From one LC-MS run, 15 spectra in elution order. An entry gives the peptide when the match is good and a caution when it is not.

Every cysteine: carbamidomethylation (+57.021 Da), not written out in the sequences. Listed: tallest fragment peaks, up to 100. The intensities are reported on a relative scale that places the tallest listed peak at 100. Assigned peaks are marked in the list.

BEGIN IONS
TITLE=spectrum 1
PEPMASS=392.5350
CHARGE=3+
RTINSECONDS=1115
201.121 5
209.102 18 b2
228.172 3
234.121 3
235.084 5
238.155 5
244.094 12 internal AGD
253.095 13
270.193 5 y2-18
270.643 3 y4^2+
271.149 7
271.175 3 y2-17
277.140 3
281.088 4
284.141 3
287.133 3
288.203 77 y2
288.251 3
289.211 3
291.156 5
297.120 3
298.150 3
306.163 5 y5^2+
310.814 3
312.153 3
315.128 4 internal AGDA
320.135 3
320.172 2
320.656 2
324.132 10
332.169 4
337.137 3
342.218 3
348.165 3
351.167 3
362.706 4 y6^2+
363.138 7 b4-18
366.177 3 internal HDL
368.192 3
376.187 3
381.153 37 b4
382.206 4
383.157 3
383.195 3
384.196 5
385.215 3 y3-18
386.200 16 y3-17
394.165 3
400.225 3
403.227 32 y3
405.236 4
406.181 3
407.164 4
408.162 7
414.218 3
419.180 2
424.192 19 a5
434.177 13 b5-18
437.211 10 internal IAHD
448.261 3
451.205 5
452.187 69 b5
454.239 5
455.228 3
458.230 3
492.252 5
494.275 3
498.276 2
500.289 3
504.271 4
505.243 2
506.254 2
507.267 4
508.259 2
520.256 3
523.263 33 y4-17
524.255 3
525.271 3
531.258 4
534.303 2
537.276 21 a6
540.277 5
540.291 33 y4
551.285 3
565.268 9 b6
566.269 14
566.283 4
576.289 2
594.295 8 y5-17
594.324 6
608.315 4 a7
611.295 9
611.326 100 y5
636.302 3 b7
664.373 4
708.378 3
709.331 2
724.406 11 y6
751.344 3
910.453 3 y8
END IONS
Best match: HAGDAIAHDLR
Estimated probability: 99%
Could also be: -
Modified residues: none
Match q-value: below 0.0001
Order taken from the database: H1-A2, L10-R11

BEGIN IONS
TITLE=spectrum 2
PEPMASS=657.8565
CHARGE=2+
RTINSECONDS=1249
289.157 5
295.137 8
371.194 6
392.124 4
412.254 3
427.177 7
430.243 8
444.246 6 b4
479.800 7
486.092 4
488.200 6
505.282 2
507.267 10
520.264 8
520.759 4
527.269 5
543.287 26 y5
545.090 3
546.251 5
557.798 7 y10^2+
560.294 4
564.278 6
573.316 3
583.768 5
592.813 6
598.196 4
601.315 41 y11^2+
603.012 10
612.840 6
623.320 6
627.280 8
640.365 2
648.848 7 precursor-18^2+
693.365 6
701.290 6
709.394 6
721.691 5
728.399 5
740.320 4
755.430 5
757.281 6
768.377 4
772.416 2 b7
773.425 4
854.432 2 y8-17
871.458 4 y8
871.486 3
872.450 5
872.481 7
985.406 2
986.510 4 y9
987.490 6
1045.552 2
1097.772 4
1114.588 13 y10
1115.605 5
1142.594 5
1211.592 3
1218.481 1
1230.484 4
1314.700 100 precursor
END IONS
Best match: ISKDNTLPVGDR
Estimated probability: 90%
Could also be: -
Modified residues: none
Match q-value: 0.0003
Order taken from the database: N5-L7, P8-R12

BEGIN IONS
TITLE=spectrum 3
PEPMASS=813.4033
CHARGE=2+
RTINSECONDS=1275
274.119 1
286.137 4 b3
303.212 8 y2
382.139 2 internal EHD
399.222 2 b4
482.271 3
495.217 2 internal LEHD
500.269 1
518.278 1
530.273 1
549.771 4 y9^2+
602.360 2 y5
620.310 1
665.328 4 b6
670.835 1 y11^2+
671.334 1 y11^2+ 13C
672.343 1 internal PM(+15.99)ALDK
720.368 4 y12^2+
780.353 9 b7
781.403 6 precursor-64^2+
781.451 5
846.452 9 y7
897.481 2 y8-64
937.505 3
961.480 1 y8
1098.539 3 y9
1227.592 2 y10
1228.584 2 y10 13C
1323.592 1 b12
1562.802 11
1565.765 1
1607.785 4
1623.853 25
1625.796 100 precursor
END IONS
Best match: GEVLEHDPM(+15.99)ALDKR
Estimated probability: 99%
Could also be: -
Modified residues: oxidation on M9
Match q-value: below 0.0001
Order taken from the database: G1-E2, P8-M9, A10-D12, K13-R14

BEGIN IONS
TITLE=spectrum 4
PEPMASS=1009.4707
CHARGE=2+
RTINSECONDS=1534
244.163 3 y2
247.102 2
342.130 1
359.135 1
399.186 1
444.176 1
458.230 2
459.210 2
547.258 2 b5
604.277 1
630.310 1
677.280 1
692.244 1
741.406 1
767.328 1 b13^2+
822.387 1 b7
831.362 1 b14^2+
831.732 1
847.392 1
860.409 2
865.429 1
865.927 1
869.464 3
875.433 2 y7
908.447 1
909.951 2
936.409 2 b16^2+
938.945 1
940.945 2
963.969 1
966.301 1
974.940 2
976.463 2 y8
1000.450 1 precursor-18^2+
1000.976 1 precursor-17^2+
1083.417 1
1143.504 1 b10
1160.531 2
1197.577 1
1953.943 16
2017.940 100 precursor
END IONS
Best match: AAM(+15.99)KEQFGYTNEM(+15.99)QIPK
Estimated probability: 90%
Could also be: -
Modified residues: oxidation on M3 and oxidation on M13
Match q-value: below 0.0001
Order taken from the database: A1-E5, Q6-F7, G8-Y9, N11-M13

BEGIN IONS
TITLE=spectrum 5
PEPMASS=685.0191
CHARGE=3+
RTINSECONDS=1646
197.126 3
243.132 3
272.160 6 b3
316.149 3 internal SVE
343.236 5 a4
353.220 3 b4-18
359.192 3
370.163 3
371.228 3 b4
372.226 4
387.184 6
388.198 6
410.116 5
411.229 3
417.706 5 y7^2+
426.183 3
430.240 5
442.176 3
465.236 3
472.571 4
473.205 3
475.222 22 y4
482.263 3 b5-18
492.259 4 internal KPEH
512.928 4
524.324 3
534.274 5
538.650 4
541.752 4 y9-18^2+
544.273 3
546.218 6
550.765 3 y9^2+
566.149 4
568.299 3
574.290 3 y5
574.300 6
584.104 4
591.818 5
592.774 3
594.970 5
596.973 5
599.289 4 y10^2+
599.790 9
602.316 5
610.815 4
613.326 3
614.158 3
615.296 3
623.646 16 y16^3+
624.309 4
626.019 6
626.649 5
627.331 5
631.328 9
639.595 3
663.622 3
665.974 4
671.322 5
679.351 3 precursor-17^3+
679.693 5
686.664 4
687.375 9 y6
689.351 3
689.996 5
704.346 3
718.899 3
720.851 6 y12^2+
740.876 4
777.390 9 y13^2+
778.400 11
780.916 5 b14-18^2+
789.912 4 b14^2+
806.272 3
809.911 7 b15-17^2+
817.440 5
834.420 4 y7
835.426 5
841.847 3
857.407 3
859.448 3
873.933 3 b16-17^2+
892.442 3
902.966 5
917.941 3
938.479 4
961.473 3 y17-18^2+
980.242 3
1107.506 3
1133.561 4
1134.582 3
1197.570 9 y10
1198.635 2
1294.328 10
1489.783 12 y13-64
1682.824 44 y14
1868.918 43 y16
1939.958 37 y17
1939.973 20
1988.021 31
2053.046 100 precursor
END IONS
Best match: IASVELDKPEHM(+15.99)IVGQDR
Estimated probability: 99%
Could also be: -
Modified residues: oxidation on M12
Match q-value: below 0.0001
Order taken from the database: D7-K8, E10-H11, G15-R18

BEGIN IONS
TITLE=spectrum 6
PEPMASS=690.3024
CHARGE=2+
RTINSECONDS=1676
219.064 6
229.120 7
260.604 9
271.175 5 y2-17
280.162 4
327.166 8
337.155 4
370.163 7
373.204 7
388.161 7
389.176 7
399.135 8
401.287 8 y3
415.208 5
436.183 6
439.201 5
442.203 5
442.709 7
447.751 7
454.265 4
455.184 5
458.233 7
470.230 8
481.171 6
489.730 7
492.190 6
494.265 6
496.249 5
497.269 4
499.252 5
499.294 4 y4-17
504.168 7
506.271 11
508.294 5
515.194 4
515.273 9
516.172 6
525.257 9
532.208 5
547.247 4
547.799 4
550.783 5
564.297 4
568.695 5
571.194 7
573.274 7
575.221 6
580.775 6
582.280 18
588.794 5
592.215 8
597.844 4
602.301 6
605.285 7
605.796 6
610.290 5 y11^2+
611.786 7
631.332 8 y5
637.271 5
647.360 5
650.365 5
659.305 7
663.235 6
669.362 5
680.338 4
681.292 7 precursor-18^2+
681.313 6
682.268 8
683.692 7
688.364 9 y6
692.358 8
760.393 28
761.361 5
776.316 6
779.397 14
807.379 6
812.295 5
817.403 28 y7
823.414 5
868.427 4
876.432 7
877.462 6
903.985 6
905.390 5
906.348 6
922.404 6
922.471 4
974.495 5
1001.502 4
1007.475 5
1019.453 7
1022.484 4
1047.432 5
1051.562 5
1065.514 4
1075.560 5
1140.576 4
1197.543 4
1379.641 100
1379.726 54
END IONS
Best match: CGPTM(+15.99)EGDDLLR
Estimated probability: 90%
Could also be: -
Modified residues: oxidation on M5
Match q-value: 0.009
Order taken from the database: G2-M5, L10-R12

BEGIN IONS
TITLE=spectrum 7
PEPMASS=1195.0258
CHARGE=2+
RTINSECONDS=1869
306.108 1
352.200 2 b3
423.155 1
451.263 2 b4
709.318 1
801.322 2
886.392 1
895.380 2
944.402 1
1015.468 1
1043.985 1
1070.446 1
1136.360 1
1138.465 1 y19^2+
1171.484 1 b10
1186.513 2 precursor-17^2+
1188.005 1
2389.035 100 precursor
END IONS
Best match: LHTVCEEAACPNIGECWSQK
Estimated probability: 60%
Could also be: -

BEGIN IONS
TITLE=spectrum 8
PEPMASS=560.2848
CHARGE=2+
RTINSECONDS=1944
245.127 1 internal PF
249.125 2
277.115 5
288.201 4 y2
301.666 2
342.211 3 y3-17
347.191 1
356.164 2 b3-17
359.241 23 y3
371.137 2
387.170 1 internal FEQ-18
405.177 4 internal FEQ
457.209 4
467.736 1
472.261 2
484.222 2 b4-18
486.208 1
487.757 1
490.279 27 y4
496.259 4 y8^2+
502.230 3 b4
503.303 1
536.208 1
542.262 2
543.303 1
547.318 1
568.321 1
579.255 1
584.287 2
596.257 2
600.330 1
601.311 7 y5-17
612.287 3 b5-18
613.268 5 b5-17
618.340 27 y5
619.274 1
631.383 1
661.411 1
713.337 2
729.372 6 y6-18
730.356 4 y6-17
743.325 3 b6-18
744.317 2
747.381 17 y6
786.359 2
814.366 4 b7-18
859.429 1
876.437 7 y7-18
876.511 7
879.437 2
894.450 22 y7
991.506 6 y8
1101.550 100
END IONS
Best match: QPFEQMALR
Estimated probability: 99%
Could also be: -
Modified residues: none
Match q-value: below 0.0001
Order taken from the database: L8-R9

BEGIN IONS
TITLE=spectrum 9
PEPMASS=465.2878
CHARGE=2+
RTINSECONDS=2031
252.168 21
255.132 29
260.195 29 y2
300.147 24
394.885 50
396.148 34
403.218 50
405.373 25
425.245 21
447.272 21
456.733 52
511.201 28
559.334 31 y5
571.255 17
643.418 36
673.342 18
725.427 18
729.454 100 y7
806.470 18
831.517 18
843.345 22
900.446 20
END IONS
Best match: VTGLIEGLK
Estimated probability: 90%
Could also be: -
Modified residues: none
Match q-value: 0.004
Order taken from the database: V1-T2, G3-L4, I5-G7, L8-K9

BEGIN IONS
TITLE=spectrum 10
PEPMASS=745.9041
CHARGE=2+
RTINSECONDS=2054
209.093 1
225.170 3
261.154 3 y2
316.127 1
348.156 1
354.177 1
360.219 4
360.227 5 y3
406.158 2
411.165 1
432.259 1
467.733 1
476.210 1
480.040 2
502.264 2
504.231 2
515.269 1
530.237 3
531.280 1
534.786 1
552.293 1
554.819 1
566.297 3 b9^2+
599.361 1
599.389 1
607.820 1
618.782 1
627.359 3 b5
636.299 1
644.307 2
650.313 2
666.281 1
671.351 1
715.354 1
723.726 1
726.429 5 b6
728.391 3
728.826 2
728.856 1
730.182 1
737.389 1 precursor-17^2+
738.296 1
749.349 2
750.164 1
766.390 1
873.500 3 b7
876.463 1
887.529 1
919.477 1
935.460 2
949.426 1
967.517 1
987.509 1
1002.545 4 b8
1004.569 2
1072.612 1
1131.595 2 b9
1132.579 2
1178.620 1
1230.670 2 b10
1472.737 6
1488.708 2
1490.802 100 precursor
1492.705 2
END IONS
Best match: RLPPYVFEEVNK
Estimated probability: 90%
Could also be: -
Modified residues: none
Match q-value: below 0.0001
Order taken from the database: R1-Y5, N11-K12

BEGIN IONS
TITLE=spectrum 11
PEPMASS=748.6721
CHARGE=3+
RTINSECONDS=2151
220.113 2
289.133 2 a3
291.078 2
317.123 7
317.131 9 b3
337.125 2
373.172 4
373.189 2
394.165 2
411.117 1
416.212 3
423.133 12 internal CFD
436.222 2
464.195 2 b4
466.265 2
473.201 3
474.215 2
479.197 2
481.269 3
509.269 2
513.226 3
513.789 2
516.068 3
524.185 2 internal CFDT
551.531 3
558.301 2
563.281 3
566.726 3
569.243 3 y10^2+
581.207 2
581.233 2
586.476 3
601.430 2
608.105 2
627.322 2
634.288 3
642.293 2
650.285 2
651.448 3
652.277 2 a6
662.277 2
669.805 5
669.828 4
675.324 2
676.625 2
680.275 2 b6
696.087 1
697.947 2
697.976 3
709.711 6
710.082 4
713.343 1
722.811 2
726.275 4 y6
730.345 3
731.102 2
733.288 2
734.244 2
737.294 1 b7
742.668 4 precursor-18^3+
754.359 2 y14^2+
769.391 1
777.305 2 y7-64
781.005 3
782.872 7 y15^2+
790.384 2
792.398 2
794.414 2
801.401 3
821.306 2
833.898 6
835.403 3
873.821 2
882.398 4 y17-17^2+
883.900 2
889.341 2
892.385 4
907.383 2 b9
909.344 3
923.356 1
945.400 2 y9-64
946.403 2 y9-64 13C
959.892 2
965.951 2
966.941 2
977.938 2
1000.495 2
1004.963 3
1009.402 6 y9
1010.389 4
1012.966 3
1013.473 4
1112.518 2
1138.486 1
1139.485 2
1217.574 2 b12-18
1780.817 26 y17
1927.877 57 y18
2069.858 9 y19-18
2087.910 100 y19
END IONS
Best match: GVCFDTGGISIKPADGM(+15.99)EDMK
Estimated probability: 55%
Could also be: GVCFDTGGISIKPADGMEDM(+15.99)K (prob. 30%)
Too few site-determining ions to place the modification firmly.

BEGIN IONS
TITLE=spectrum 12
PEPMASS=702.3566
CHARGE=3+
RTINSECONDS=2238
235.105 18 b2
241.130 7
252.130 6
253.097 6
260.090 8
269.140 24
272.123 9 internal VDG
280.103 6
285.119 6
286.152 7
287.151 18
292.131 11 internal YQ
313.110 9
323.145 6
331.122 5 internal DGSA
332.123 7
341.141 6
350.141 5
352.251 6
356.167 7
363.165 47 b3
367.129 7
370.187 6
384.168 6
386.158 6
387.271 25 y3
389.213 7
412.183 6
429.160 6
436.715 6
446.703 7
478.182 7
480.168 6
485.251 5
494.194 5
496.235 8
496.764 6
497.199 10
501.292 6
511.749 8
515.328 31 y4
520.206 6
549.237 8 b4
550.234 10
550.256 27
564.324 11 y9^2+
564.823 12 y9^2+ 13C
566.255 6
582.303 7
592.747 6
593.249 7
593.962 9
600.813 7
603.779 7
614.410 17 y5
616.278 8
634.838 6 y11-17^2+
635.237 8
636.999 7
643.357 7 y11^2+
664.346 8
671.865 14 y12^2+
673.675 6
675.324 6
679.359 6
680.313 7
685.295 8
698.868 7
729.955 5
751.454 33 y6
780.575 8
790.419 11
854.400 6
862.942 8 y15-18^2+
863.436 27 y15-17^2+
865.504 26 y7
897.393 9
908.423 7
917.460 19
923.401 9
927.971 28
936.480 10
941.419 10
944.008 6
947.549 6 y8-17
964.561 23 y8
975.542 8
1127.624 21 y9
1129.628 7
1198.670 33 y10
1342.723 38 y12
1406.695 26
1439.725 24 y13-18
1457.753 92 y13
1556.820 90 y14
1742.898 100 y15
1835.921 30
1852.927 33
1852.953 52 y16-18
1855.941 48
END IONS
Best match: AYQWVDGSAYVNHVQLVR
Estimated probability: 99%
Could also be: -
Modified residues: none
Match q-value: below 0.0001
Order taken from the database: A1-Y2, L16-R18

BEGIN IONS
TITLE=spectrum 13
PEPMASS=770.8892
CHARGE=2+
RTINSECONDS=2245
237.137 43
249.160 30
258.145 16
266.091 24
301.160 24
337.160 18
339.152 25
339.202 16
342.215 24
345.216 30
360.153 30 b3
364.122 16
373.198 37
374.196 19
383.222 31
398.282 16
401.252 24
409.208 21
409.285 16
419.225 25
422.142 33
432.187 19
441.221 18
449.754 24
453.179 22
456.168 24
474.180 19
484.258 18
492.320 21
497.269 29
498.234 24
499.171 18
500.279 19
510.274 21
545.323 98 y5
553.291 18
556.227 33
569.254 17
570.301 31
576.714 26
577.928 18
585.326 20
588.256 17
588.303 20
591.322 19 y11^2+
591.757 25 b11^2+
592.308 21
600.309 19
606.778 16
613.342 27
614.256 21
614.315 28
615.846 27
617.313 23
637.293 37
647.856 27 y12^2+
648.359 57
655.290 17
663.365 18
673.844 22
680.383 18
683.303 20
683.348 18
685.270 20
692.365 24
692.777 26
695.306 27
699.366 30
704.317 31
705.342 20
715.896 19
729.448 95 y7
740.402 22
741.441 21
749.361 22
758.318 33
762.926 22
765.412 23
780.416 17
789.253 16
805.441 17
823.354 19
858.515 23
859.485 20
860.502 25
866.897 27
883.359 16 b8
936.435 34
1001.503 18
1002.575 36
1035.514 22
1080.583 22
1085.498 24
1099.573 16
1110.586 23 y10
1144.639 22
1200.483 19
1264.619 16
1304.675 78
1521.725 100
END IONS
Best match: MDIADHEALADLVK
Estimated probability: 90%
Could also be: -
Modified residues: none
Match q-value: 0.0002
Order taken from the database: M1-D2, D5-E7, A10-D11, L12-K14

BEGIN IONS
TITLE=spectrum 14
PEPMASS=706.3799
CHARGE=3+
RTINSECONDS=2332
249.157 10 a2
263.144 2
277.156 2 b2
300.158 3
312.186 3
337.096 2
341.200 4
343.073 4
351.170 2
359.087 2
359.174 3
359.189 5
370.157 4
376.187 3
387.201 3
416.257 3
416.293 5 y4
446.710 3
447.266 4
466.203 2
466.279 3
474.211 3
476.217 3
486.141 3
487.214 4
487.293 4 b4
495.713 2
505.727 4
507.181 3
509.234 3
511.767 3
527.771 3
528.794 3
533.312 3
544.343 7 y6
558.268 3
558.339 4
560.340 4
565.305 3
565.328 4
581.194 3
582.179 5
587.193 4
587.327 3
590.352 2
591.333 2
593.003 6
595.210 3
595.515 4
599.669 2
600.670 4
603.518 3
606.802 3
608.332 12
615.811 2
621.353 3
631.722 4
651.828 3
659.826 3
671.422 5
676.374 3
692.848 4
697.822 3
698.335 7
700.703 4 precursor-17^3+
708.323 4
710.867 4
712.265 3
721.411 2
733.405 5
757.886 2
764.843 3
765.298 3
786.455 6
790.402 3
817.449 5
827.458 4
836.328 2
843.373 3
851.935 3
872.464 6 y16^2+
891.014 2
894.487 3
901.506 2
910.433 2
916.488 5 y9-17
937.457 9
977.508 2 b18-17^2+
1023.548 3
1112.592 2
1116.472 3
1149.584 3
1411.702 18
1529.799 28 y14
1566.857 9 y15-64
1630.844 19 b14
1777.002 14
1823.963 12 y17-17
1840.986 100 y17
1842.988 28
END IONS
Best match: YLPLTPEDRVEM(+15.99)LGAIGVK
Estimated probability: 90%
Could also be: -
Modified residues: oxidation on M12
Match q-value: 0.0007
Order taken from the database: Y1-L2, P6-L13, I16-K19

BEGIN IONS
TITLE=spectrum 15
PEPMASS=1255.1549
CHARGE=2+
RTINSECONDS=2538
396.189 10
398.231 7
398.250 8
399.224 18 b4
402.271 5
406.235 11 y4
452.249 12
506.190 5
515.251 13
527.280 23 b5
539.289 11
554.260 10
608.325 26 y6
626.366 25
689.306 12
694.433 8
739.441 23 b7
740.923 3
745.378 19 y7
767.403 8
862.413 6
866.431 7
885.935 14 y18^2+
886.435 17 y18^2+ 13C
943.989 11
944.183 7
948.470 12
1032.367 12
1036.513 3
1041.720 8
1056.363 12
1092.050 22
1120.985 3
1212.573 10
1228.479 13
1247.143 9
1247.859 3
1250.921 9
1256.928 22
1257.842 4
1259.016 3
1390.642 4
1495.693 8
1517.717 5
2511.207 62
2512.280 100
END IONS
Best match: DLVAQVLPAMGEGGVIVDHTTTSAK
Estimated probability: 90%
Could also be: -
Modified residues: none
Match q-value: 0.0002
Order taken from the database: D1-A4, V6-L7, P8-D18, T22-K25

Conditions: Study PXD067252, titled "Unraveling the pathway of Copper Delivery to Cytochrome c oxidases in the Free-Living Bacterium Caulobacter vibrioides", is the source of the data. The sample comes from Caulobacter vibrioides NA1000. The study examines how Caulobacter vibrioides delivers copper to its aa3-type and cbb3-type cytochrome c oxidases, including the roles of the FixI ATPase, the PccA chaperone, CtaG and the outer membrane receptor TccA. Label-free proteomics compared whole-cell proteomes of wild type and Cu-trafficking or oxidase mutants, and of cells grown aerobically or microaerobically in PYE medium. Washed cell pellets lysed by pressure disruption with 0.01% SDS; FASP with DTT/iodoacetamide and overnight trypsin digestion; nanoElute C18 25 cm nano-LC coupled to timsTOF Pro, DDA-PASEF, Mascot search. Conditions of this sample: strain: NA1000; material: whole cells. Proteins were proteolysed with trypsin. The measurements were made on timsTOF Pro.